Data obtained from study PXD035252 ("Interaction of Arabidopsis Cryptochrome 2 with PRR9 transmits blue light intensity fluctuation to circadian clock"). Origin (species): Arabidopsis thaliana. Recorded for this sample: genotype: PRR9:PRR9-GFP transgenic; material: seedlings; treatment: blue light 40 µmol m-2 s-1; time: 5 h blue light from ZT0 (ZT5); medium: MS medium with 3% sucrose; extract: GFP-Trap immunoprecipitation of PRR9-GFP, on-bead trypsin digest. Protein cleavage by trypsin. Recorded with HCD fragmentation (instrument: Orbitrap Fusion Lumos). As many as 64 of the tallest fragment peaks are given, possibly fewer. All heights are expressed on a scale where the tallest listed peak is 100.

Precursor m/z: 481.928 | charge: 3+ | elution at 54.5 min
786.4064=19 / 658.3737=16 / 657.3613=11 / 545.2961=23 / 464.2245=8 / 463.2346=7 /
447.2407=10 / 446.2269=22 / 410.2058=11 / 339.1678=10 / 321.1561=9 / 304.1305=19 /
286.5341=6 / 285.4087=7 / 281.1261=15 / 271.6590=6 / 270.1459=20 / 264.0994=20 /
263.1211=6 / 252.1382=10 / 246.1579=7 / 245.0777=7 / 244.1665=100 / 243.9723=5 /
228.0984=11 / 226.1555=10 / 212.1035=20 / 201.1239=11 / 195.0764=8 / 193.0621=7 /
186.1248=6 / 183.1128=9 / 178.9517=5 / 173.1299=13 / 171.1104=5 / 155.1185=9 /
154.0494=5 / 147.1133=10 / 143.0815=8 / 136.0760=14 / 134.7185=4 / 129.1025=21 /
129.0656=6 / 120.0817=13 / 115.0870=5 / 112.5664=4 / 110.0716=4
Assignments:
mz,ion
147.1133,y1+
244.1665,y2+
446.2269,y4+
545.2961,y5+
658.3737,y6+
186.1248,b1+
657.3613,b6+
786.4064,b7+
129.1025,y1-H2O+
226.1555,y2-H2O+
120.0817,b2-H2O++
Possible identities:
* (cam)-KATLADELVSDPK 0.75